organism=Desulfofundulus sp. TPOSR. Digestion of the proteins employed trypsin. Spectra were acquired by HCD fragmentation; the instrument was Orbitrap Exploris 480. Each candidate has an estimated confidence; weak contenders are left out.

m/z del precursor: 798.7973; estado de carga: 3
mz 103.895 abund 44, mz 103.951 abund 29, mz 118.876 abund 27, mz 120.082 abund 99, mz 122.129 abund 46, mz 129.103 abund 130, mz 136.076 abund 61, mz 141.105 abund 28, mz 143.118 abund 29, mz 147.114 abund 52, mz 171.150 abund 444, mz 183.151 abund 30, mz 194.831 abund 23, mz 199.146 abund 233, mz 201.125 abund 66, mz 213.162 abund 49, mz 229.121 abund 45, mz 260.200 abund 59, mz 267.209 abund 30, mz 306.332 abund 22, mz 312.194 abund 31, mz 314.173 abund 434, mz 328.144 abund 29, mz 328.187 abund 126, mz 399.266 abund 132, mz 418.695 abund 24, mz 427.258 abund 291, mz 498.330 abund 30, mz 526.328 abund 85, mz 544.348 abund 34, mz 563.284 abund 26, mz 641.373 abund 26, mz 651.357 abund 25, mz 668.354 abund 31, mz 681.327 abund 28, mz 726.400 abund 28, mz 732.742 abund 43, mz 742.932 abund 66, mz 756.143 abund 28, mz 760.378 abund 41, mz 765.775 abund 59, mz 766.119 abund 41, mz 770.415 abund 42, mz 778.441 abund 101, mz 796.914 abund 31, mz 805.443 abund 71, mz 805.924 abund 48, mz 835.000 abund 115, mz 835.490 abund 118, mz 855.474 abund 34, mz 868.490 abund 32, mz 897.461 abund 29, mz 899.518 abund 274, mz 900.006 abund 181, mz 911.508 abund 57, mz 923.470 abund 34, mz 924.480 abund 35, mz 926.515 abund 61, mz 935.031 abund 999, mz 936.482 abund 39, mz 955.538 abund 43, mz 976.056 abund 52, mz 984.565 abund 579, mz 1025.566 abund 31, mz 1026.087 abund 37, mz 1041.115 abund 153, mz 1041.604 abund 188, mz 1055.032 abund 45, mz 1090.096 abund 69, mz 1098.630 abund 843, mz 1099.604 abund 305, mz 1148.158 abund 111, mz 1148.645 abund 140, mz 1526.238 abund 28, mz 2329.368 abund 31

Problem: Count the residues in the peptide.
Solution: 22 residues.

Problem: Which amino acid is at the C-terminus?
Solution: Residue: lysine (K).

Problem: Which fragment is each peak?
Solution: 147.114 [y(1) +K]; 260.200 [y(2) +L]; 544.348 [y(5) +NAV]; 742.932 [y(13)++]; 778.441 [y(14)++ +A]; 835.000 [y(15)++ +L]; 899.518 [y(16)++ +E]; 935.031 [y(17)++ +A]; 984.565 [y(18)++ +V]; 1041.115 [y(19)++ +L]; 1098.630 [y(20)++ +D]; 1148.158 [y(21)++ +V]; 765.775 [y(21)+++]; 199.146 [b(2) +VV]; 314.173 [b(3) +D]; 427.258 [b(4) +L]; 526.328 [b(5) +V]; 726.400 [b(7) +AE]; 129.103 [y(1)-H2O]; 926.515 [y(17)-NH3++]; 976.056 [y(18)-NH3++]; 1090.096 [y(20)-NH3++]; 171.150 [a(2)]; 399.266 [a(4)]; 498.330 [a(5)]; 201.125 [DL-CO internal]; 213.162 [LV internal]; 229.121 [DL internal]; 328.187 [VDL internal]

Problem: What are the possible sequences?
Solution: VVDLVAELARPTSKEEINAVLK
Estimated confidence: 0.99
Lower-ranked matches: none